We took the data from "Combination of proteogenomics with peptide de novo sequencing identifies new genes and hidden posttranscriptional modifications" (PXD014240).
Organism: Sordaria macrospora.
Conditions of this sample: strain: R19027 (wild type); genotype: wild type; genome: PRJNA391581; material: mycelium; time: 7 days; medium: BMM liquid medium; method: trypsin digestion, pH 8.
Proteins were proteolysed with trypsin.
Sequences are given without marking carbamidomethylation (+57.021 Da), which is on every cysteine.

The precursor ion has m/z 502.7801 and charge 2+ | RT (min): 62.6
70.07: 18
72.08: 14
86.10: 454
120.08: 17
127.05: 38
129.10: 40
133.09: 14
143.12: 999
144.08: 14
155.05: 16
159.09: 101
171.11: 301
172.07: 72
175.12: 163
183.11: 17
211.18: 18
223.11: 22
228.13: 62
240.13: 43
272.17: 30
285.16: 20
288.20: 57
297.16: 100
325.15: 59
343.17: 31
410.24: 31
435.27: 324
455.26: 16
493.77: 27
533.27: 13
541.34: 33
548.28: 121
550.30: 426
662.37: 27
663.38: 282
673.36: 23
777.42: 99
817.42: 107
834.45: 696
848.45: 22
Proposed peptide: GLGNLDFLR
Posterior probability: 0.99
Also possible: n/a
Modified residues: none
Theoretical neutral mass: 1003.5451 Da
Error: +0.6 ppm
Explained intensity: 85%
Cleavages seen: 7 of 8
Protein: UV excision repair protein RAD23 (SMACR_02013, A0A8S8ZUM0)
Location: 273-281
Precursor neutral mass: 1003.546 Da
Cleavage: one end was not made by the enzyme
Residues the ladder does not order: G1-L2
Interpreted peaks: 143.12: a2, 834.45: y7, 86.10: immonium L/I, 550.30: y4, 435.27: y3, 171.11: b2, 663.38: y5, 175.12: y1, 817.42: y7-NH3, 777.42: y6, 172.07: int(GN), 228.13: b3, 325.15: b4-NH3, 288.20: y2, 493.77: p-H2O^2+, 285.16: int(LGN), 120.08: immonium F, 455.26: b5, 144.08: int(GN-CO), 533.27: y4-NH3